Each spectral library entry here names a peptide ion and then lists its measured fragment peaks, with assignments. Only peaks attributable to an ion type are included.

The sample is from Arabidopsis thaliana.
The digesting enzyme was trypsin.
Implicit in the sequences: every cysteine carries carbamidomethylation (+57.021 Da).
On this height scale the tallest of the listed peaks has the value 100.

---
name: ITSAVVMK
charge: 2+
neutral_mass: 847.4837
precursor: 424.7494
peakList:
  60.045: 2  # imm S
  72.081: 20  # imm V
  74.061: 7  # imm T
  84.081: 12  # imm K-NH3
  86.097: 100  # imm L/I
  104.053: 4  # imm M
  129.102: 23  # y1-H2O
  130.086: 6  # y1-NH3
  147.113: 12  # y1
  187.144: 20  # a2
  197.129: 3  # b2-H2O
  215.139: 10  # b2
  258.144: 10  # int(SAV)
  278.153: 9  # y2
  357.212: 5  # int(SAVV)
  359.191: 4  # int(TSAV)
  377.220: 7  # y3
  547.332: 2  # y5
  634.359: 13  # y6
  735.407: 8  # y7
Assignment confidence: high

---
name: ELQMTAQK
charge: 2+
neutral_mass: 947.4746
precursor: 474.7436
peakList:
  74.061: 18  # imm T
  84.045: 40  # imm E-H2O
  84.081: 43  # imm K-NH3
  86.097: 100  # imm L/I
  101.071: 80  # imm Q
  102.055: 20  # a1
  104.053: 4  # imm M
  129.102: 55  # y1-H2O
  130.086: 18  # y1-NH3
  147.112: 41  # y1
  173.091: 4  # int(TA)
  200.103: 7  # int(AQ)
  215.139: 87  # a2
  225.123: 25  # b2-H2O
  242.150: 10  # int(LQ)
  243.134: 11  # b2
  257.161: 13  # y2-H2O
  258.144: 24  # y2-NH3
  275.170: 17  # y2
  344.676: 21  # y6-H2O++
  346.208: 27  # y3
  353.181: 55  # b3-H2O
  410.224: 4  # y7++
  432.189: 4  # int(QMTA)
  447.257: 43  # y4
  578.296: 40  # y5
  656.307: 5  # b6-H2O
  688.340: 5  # y6-H2O
  689.329: 25  # y6-NH3
  706.354: 19  # y6
  819.445: 7  # y7
Assignment confidence: high